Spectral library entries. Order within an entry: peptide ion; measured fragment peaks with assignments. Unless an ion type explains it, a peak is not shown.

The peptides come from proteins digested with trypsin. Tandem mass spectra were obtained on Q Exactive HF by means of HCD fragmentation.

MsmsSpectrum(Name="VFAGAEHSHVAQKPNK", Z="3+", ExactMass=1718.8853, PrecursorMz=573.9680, ions=[(101.072, 6, "imm(Q)"), (102.055, 8, "imm(E)"), (110.072, 12, "imm(H)"), (120.081, 100, "imm(F)"), (129.066, 4, "int(AG)"), (129.102, 25, "y1-H2O"), (130.087, 3, "y1-NH3"), (147.113, 9, "y1"), (173.092, 5, "int(AE-CO)"), (191.118, 5, "int(FA-CO)"), (200.103, 4, "int(AQ)"), (201.087, 37, "int(AE)"), (212.103, 10, "int(PN)"), (219.114, 4, "int(FA)"), (219.149, 73, "a2"), (225.099, 5, "int(HS)"), (243.144, 4, "y2-H2O"), (244.129, 8, "y2-NH3"), (247.144, 25, "b2"), (261.156, 35, "y2"), (340.200, 3, "y3-H2O"), (341.180, 6, "y3-NH3"), (343.202, 2, "y6^2"), (358.208, 37, "y3"), (486.304, 6, "y4"), (637.831, 3, "y11^2"), (685.400, 10, "y6"), (701.861, 17, "y13^2"), (728.375, 7, "y14-H2O^2"), (728.872, 7, "y14-NH3^2"), (737.381, 41, "y14^2"), (784.467, 4, "y7"), (810.915, 11, "y15^2"), (921.528, 7, "y8"), (936.437, 2, "b9"), (1008.560, 6, "y9"), (1145.624, 3, "y10")])
Probability: 99%

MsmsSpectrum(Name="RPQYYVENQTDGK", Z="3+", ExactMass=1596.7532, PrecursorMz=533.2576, ions=[(101.071, 7, "imm(Q)"), (102.055, 13, "imm(E)"), (112.087, 6, "imm(R-NH3)"), (129.102, 8, "y1-H2O"), (136.076, 100, "imm(Y)"), (147.113, 12, "y1"), (187.108, 13, "y2-NH3"), (204.134, 19, "y2"), (319.159, 9, "y3"), (382.217, 14, "b3"), (420.207, 7, "y4"), (517.288, 13, "a4"), (545.286, 31, "b4"), (662.316, 8, "y6"), (680.350, 14, "a5"), (708.350, 35, "b5"), (779.415, 11, "a6"), (791.345, 16, "y7"), (807.413, 14, "b6")])
Probability: 99%

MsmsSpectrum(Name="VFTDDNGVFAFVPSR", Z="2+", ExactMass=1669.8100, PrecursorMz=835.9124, ions=[(120.081, 80, "imm(F)"), (157.097, 3, "int(GV)"), (175.119, 18, "y1"), (185.092, 3, "int(PS)"), (189.086, 3, "int(TD-CO)"), (217.082, 5, "int(TD)"), (219.149, 63, "a2"), (221.128, 4, "int(FT-CO)"), (230.077, 4, "int(DN)"), (247.144, 29, "b2"), (249.123, 8, "int(FT)"), (262.151, 8, "y2"), (318.181, 3, "int(VFA)"), (332.108, 7, "int(TDD)"), (342.177, 16, "y3-NH3"), (348.192, 3, "b3"), (359.203, 100, "y3"), (386.169, 4, "int(DNGV)"), (458.271, 24, "y4"), (479.179, 4, "int(FTDD)"), (578.243, 3, "b5"), (588.320, 5, "y5-NH3"), (605.341, 22, "y5"), (676.379, 22, "y6"), (731.293, 4, "b7-H2O"), (732.280, 8, "b7-NH3"), (749.305, 7, "b7"), (823.446, 62, "y7"), (922.517, 13, "y8"), (979.539, 22, "y9"), (1093.574, 17, "y10"), (1208.609, 13, "y11"), (1306.598, 4, "y12-NH3"), (1323.629, 14, "y12"), (1406.673, 3, "y13-H2O"), (1407.659, 4, "y13-NH3"), (1424.683, 28, "y13")])
Probability: 99%

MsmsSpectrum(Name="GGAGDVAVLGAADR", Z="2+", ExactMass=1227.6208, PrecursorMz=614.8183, ions=[(101.071, 7, "int(GA-CO)"), (129.066, 12, "int(GA)"), (143.118, 11, "int(VA-CO)"), (171.113, 12, "int(VA)"), (175.119, 41, "y1"), (186.087, 22, "b3"), (242.149, 12, "int(LGA)"), (243.108, 11, "b4"), (244.092, 12, "int(AGD)"), (272.124, 8, "int(GDV)"), (301.112, 7, "int(GAGD)"), (340.123, 27, "b5-H2O"), (358.135, 27, "b5"), (432.219, 9, "y4"), (439.194, 10, "b6-H2O"), (457.204, 10, "b6"), (489.243, 54, "y5"), (602.325, 69, "y6"), (701.393, 57, "y7"), (772.430, 100, "y8"), (871.493, 30, "y9"), (986.518, 16, "y10"), (1043.539, 14, "y11")])
Probability: 99%

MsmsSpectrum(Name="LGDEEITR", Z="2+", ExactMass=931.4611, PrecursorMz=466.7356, ions=[(102.055, 12, "imm(E)"), (112.087, 4, "imm(R-NH3)"), (143.118, 20, "a2"), (158.092, 6, "y1-NH3"), (171.113, 20, "b2"), (175.119, 27, "y1"), (259.139, 7, "y2-NH3"), (276.168, 12, "y2"), (286.140, 9, "b3"), (302.096, 3, "int(GDE)"), (374.119, 3, "int(DEE)"), (389.251, 16, "y3"), (431.141, 3, "int(GDEE)"), (500.284, 3, "y4-H2O"), (518.294, 18, "y4"), (629.323, 5, "y5-H2O"), (647.335, 26, "y5"), (744.350, 3, "y6-H2O"), (762.362, 30, "y6"), (801.376, 7, "y7-H2O"), (802.366, 3, "y7-NH3"), (819.386, 100, "y7")])
Probability: 99%

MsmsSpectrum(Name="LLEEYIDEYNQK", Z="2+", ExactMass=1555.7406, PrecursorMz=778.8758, ions=[(102.055, 8, "imm(E)"), (129.102, 11, "y1-H2O"), (130.086, 7, "y1-NH3"), (136.076, 26, "imm(Y)"), (147.113, 20, "y1"), (199.180, 100, "a2"), (201.123, 3, "int(ID-CO)"), (215.139, 11, "int(LE-CO)"), (227.175, 59, "b2"), (229.118, 3, "int(ID)"), (231.097, 11, "int(EE-CO)"), (241.082, 6, "int(EE-H2O)"), (243.109, 5, "int(NQ)"), (243.133, 15, "int(LE)"), (245.076, 5, "int(DE)"), (249.158, 8, "int(YI-CO)"), (257.159, 4, "y2-H2O"), (258.145, 10, "y2-NH3"), (259.092, 19, "int(EE)"), (265.119, 2, "int(EY-CO)"), (275.171, 5, "y2"), (277.154, 5, "int(YI)"), (293.112, 5, "int(EY)"), (356.217, 13, "b3"), (358.160, 3, "int(IDE)"), (389.215, 19, "y3"), (392.182, 3, "int(YID)"), (404.145, 4, "int(EEY-H2O)"), (408.141, 4, "int(DEY)"), (422.155, 9, "int(EEY)"), (485.260, 10, "b4"), (521.223, 4, "int(EYID)"), (535.247, 6, "y4-NH3"), (552.274, 18, "y4"), (663.307, 6, "y5-H2O"), (681.317, 17, "y5"), (796.346, 38, "y6"), (909.431, 28, "y7"), (1072.496, 29, "y8"), (1201.536, 17, "y9"), (1282.588, 5, "b10"), (1312.555, 10, "y10-H2O"), (1330.572, 25, "y10")])
Probability: 99%